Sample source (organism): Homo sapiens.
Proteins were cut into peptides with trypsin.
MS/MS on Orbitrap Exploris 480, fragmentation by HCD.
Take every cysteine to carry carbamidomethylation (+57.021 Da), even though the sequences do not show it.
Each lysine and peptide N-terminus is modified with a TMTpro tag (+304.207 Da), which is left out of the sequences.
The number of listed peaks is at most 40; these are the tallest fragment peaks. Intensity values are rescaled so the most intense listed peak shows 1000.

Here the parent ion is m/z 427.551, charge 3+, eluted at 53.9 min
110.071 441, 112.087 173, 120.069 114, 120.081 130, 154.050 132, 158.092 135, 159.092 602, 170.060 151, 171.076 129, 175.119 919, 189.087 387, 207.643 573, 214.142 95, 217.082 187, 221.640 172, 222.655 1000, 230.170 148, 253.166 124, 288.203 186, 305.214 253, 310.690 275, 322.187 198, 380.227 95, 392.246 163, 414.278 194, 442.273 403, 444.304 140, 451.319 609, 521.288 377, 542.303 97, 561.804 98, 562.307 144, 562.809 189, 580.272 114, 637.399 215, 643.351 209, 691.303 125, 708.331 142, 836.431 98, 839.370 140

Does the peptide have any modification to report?
No, none.

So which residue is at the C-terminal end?
The residue is arginine (R).

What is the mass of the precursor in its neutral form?
1279.631 Da [(m/z − 1.00728) × 3].

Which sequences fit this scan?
{"HMQEEFR": "99%"}

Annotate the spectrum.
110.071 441 H immonium, 112.087 173 R-NH3 immonium, 120.069 114 unknown, 120.081 130 F immonium, 154.050 132 unknown, 158.092 135 y_1-NH3, 159.092 602 unknown, 170.060 151 unknown, 171.076 129 unknown, 175.119 919 y_1, 189.087 387 unknown, 207.643 573 unknown, 214.142 95 unknown, 217.082 187 unknown, 221.640 172 b_1²⁺, 222.655 1000 unknown, 230.170 148 unknown, 253.166 124 unknown, 288.203 186 unknown, 305.214 253 cleaved tag, 310.690 275 unknown, 322.187 198 y_2, 380.227 95 unknown, 392.246 163 unknown, 414.278 194 a_1, 442.273 403 b_1, 444.304 140 unknown, 451.319 609 unknown, 521.288 377 unknown, 542.303 97 unknown, 561.804 98 unknown, 562.307 144 unknown, 562.809 189 unknown, 580.272 114 y_4, 637.399 215 unknown, 643.351 209 unknown, 691.303 125 y_5-NH3, 708.331 142 y_5, 836.431 98 unknown, 839.370 140 y_6

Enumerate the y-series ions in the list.
y1, y2, y4, y5 and y6.